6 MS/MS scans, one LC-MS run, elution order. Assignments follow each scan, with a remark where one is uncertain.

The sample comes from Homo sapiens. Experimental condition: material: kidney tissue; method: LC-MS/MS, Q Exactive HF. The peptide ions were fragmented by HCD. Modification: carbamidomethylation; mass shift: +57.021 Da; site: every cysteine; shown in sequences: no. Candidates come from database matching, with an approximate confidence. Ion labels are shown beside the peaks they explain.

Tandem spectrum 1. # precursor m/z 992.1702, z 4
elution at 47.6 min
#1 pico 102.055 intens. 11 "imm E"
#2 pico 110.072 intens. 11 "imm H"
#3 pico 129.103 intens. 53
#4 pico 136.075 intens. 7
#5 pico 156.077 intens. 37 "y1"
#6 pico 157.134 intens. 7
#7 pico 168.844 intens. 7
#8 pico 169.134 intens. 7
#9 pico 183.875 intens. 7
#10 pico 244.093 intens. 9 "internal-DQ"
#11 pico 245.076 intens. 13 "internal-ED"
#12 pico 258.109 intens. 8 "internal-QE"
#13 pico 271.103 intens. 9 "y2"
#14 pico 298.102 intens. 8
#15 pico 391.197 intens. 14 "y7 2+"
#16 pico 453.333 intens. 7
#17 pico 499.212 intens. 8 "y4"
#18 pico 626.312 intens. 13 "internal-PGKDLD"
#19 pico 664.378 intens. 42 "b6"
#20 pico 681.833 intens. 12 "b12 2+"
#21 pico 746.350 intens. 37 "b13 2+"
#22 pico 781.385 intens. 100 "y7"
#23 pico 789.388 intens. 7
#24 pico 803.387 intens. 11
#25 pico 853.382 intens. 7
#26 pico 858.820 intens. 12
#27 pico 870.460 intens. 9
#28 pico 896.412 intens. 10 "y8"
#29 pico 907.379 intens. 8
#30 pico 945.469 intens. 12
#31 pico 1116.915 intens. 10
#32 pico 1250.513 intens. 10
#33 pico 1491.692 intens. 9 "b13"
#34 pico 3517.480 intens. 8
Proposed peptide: LKDLGHPVEEEDELESGDQEDEDDESEDPGKDLDH via the M+1 peak - 60%

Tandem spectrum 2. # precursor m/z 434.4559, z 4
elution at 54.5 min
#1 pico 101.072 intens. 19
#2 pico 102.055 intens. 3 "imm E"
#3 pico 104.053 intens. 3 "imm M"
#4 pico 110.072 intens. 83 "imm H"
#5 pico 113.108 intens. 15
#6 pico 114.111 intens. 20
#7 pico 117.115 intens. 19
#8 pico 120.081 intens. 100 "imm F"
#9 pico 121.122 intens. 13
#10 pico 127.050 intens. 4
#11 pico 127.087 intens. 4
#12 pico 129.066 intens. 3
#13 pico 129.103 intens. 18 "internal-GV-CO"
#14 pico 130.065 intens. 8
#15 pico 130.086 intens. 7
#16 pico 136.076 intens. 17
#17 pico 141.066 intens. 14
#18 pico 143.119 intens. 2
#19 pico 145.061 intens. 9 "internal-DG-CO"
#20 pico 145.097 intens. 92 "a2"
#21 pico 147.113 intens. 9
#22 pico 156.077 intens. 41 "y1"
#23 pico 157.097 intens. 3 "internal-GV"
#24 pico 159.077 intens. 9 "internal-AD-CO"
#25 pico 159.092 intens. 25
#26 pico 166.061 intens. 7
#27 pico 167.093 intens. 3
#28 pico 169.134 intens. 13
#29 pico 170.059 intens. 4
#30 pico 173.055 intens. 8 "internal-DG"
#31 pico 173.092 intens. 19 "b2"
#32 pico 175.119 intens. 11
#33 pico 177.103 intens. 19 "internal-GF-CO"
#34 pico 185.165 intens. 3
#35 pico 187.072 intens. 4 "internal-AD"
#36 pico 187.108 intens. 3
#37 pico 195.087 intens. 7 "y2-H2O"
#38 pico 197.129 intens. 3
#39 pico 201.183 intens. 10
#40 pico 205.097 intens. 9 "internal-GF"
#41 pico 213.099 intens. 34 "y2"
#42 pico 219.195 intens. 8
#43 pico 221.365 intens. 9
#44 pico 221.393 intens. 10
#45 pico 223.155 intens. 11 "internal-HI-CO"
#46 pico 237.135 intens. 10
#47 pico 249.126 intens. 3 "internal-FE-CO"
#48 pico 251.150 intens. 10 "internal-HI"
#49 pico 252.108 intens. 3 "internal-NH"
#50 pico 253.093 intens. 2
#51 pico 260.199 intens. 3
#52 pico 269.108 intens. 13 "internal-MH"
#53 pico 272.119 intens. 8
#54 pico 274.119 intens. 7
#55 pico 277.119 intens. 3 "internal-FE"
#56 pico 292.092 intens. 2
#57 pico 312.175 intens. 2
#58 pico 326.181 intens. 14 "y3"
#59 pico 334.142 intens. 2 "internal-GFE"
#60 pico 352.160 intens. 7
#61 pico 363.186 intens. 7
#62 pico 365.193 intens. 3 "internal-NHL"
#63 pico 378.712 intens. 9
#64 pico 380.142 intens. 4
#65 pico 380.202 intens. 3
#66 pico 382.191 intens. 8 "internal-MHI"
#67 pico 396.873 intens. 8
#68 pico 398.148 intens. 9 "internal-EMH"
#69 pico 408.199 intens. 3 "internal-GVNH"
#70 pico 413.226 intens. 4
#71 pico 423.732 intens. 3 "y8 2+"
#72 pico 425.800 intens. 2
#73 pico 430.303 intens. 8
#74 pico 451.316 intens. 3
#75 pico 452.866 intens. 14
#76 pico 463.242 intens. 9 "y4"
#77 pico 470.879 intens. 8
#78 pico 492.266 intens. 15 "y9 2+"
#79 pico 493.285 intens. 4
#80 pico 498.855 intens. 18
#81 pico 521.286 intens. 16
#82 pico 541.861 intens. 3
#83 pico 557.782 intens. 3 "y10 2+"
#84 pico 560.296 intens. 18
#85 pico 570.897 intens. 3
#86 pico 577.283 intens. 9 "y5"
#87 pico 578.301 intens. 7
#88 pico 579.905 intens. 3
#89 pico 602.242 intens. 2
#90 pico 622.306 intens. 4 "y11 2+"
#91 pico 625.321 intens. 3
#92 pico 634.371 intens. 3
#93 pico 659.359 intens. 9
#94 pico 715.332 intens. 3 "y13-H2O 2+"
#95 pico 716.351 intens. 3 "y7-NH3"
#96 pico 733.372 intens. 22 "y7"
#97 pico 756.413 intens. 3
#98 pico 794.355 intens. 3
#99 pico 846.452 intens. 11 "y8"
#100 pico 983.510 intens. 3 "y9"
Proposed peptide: TADGFEMHIGVNHLGH - 99%
Calculated mass: 1733.7944 Da
Precursor error: +0.1 ppm
Order not fixed by the main ion series: T1-A2, D3-F5, G10-V11

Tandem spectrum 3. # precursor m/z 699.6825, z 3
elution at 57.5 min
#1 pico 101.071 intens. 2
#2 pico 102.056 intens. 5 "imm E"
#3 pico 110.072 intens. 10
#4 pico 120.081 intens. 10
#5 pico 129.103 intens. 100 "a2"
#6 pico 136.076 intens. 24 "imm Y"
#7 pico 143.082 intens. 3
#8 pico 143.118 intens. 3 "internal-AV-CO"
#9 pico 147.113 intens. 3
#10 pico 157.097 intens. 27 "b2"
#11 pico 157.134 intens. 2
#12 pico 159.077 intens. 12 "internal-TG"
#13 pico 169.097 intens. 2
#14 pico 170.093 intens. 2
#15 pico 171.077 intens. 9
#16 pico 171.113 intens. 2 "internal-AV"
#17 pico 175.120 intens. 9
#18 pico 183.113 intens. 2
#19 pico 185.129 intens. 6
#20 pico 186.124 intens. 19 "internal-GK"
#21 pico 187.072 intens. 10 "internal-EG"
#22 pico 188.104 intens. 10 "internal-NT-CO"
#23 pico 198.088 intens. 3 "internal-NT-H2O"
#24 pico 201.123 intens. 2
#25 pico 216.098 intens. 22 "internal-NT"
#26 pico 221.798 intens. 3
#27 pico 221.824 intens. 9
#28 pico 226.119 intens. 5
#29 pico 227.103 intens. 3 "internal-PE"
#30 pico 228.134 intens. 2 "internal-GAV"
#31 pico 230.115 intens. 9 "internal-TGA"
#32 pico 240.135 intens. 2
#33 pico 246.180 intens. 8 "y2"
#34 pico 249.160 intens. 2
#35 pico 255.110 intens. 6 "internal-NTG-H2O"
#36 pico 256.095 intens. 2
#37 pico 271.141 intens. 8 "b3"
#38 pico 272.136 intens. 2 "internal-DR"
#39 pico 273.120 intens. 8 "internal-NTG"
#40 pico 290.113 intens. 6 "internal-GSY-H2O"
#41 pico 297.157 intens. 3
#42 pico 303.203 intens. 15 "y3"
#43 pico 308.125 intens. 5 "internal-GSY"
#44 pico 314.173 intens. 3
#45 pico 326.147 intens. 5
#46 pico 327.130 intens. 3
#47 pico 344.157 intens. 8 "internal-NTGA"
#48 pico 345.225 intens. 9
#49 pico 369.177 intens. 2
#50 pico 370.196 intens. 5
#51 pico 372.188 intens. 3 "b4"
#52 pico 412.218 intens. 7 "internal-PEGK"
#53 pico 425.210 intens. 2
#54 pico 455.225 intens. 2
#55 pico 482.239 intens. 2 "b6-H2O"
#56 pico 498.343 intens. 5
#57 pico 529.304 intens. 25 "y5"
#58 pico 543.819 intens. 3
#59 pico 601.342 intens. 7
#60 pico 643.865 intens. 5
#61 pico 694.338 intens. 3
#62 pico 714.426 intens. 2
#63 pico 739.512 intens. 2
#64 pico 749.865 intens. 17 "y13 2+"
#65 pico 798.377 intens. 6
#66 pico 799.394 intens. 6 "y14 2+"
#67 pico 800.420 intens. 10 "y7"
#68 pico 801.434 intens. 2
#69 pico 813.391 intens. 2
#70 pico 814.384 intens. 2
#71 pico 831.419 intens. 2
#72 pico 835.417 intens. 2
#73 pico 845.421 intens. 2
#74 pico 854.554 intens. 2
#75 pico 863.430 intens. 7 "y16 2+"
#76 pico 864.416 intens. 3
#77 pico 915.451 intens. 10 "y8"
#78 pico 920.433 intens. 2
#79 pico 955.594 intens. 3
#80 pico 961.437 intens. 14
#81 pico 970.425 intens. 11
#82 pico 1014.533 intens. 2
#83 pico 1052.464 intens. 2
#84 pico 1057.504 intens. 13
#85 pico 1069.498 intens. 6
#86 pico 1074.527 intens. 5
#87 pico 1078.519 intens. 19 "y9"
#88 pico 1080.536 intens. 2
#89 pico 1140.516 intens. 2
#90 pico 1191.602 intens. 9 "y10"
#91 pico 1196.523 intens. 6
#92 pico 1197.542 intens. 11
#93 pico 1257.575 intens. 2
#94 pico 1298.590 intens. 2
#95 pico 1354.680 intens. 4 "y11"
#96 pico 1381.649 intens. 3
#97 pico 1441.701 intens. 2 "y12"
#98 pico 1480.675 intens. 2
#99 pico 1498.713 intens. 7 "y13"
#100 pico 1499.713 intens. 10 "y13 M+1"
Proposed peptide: GVNTGAVGSYIYDRDPEGKV - 99%
Calculated mass: 2096.0174 Da
Precursor error: +3.9 ppm
Order not fixed by the main ion series: G1-V2, G5-A6, R14-D15, P16-E17, K19-V20

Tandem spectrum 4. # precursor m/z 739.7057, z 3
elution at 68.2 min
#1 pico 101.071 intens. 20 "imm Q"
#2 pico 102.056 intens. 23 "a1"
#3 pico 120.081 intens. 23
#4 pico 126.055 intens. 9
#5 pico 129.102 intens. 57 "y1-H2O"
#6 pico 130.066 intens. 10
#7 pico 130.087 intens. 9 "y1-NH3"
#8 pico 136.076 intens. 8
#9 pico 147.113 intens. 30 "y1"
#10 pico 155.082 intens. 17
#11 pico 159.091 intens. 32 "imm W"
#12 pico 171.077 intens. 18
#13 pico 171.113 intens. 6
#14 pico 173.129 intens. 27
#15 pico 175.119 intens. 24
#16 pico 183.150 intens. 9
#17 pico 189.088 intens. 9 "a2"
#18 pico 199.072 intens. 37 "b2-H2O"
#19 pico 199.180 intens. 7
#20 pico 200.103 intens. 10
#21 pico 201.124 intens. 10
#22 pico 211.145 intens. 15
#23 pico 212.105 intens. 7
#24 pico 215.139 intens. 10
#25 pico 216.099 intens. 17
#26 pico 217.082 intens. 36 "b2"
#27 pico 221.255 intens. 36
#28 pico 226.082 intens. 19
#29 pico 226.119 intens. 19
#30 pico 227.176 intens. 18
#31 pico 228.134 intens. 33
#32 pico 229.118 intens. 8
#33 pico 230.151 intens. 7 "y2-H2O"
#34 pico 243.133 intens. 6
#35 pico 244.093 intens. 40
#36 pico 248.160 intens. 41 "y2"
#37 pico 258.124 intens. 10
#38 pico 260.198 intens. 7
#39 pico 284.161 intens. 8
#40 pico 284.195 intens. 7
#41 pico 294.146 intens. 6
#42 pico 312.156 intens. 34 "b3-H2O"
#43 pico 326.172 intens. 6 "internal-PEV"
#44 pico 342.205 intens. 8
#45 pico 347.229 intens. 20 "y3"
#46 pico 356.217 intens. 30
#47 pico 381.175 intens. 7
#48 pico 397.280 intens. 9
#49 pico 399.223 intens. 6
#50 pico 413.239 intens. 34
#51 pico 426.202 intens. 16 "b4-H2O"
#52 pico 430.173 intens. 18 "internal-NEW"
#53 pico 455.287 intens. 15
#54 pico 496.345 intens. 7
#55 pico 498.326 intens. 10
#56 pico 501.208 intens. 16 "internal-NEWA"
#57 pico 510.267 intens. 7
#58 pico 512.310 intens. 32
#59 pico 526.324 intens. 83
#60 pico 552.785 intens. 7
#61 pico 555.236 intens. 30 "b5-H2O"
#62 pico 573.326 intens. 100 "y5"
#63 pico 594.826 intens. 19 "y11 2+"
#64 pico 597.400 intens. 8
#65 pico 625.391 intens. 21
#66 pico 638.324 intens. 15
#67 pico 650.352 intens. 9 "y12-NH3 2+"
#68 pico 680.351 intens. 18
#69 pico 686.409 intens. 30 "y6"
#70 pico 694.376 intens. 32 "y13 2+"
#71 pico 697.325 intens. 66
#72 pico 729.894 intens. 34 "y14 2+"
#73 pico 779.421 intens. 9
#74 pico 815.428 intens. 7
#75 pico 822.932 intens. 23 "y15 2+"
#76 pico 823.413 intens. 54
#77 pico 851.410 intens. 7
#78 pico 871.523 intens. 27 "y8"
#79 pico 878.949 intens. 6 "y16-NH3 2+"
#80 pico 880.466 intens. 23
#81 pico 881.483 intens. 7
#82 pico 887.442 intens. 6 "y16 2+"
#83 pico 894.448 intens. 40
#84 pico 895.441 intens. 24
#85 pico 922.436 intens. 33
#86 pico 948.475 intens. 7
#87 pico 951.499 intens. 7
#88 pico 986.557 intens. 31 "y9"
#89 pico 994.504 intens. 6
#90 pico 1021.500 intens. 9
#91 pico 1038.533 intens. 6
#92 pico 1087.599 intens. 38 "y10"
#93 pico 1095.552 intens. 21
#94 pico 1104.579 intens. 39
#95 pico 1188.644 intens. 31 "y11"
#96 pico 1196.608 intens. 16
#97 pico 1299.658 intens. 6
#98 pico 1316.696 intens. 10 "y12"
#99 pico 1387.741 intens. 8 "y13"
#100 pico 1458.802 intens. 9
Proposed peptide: Q(deam)SINEWAAQTTDGKLPEVTK - 95%
Calculated mass: 2216.0961 Da
Precursor error: -0.4 ppm
Order not fixed by the main ion series: Q1-S2, I3-N4, G13-K14, P16-E17

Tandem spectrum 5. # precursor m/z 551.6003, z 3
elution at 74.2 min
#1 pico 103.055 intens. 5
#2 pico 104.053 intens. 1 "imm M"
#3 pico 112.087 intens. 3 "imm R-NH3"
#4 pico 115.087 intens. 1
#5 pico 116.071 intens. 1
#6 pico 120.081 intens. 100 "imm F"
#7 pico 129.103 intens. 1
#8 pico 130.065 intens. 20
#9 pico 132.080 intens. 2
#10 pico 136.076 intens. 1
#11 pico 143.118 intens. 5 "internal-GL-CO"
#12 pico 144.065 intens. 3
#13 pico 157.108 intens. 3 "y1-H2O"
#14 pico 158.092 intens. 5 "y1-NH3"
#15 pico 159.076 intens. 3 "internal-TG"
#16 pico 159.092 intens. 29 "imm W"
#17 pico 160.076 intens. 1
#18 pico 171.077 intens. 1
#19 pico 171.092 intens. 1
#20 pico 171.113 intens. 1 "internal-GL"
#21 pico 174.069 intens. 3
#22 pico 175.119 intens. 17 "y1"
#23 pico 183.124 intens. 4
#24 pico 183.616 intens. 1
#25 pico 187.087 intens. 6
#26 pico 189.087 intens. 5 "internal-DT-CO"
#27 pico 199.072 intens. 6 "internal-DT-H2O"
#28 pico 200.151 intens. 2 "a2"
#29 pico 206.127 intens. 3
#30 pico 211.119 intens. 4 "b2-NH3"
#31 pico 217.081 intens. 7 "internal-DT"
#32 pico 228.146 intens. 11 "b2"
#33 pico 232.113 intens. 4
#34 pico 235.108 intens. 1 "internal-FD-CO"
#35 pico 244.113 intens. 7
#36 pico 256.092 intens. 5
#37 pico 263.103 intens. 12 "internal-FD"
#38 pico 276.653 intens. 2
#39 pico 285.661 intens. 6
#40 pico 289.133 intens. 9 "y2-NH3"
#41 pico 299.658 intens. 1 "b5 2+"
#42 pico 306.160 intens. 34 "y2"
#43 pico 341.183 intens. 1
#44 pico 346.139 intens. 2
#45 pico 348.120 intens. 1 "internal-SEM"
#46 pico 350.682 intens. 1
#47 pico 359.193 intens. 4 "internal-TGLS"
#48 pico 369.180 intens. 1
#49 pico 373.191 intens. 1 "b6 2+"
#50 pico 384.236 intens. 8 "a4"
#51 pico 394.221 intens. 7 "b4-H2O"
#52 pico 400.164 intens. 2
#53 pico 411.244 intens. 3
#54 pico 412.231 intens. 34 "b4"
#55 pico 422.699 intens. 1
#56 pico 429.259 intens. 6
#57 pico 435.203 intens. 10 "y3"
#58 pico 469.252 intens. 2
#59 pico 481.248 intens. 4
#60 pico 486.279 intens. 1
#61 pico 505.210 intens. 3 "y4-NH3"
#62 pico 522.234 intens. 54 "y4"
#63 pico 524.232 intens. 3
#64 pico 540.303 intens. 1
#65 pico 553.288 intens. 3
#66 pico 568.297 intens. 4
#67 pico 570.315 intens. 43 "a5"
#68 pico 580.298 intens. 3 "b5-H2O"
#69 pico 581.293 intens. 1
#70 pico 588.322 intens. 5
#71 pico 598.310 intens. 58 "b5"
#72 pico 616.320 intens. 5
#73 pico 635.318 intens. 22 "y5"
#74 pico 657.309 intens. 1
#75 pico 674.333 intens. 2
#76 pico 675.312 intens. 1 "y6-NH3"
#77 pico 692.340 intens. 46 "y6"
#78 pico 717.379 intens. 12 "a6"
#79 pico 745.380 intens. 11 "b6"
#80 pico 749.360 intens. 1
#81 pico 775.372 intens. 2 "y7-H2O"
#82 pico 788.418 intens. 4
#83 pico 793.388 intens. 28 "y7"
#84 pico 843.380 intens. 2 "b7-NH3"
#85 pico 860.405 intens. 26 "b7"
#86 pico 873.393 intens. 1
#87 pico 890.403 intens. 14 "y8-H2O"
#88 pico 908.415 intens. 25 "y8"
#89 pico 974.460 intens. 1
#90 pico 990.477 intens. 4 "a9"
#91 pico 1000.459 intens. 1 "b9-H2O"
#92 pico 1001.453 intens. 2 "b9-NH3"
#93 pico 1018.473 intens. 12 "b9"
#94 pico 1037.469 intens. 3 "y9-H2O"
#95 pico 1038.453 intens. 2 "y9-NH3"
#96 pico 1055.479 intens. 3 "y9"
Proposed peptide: RAPSWFDTGLSEMR - 99%
Calculated mass: 1651.7777 Da
Precursor error: +0.8 ppm
Order not fixed by the main ion series: R1-A2, P3-S4

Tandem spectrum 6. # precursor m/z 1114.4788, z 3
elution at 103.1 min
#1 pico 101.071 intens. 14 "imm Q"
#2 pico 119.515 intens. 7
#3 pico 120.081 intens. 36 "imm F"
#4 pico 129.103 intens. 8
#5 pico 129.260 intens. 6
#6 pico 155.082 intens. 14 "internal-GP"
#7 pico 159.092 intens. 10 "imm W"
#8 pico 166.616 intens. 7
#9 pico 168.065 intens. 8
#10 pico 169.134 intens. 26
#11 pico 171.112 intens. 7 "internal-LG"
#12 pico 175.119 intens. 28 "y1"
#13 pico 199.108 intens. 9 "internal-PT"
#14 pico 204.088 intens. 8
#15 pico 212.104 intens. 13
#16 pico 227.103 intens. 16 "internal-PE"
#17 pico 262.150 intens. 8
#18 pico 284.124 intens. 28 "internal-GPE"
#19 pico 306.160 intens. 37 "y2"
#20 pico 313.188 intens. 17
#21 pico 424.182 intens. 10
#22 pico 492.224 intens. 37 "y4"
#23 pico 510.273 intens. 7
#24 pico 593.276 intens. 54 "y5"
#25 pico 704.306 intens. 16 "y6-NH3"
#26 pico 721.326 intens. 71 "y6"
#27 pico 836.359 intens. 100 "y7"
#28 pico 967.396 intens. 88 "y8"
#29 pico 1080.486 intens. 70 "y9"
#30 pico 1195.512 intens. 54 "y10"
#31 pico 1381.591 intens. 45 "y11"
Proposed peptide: (ac)-QTFPTCCLLGPEGTPVCWDLMDQTGEMR - 90%
Calculated mass: 3340.4331 Da
Precursor error: -5.5 ppm
Order not fixed by the main ion series: Q1-C17, G25-E26